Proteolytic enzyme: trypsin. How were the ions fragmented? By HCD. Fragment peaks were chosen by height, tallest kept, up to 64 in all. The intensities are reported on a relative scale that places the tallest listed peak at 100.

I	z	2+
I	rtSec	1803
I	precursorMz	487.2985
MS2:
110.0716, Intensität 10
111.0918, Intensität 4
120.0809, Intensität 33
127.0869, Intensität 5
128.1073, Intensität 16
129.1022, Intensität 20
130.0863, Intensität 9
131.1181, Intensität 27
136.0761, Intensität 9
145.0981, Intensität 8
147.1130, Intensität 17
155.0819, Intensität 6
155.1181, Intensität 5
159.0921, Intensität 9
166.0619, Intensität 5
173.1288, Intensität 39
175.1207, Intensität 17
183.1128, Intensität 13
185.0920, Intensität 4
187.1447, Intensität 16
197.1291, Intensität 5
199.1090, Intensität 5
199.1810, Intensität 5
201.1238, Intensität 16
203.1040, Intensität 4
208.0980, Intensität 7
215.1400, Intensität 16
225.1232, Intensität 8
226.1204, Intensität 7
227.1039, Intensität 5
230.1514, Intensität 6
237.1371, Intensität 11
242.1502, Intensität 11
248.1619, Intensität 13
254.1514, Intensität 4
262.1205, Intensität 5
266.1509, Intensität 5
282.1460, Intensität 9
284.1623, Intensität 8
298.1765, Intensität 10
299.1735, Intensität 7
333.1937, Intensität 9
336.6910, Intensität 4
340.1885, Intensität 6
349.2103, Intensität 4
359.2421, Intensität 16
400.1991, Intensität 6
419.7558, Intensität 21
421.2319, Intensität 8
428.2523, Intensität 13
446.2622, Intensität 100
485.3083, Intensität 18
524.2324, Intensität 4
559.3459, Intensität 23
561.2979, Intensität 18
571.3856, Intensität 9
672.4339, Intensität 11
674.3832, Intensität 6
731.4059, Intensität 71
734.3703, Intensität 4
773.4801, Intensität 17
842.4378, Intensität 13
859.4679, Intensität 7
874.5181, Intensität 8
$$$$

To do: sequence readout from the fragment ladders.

The precursor, m/z 487.2985 with charge state 2+, has neutral mass 972.582 Da.

Start at 19.018 (water plus a proton) and follow the y series from the C-terminus:
y1 147.1130: +128.0952 = K
y2 248.1619: +101.0489 = T
y3 349.2103: +101.0484 = T
y4 446.2622: +97.0519 = P
y5 559.3459: +113.0837 = L/I
y6 672.4339: +113.0880 = L/I
y7 773.4801: +101.0462 = T
y8 874.5181: +101.0380 = T
Taking the last y ion from MH+ leaves 99.07 = V

Assigned peptide VTTLIPTTK, theoretical mass 972.586 Da. Telling L from I takes more than these masses.

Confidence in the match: very strong, 99%
Identified fragments: 129.1022 (y1-H2O), 130.0863 (y1-NH3), 147.1130 (y1), 173.1288 (a2), 183.1128 (b2-H2O), 201.1238 (b2), 230.1514 (y2-H2O), 248.1619 (y2), 284.1623 (b3-H2O), 349.2103 (y3), 428.2523 (y4-H2O), 446.2622 (y4), 559.3459 (y5), 672.4339 (y6), 773.4801 (y7), 874.5181 (y8)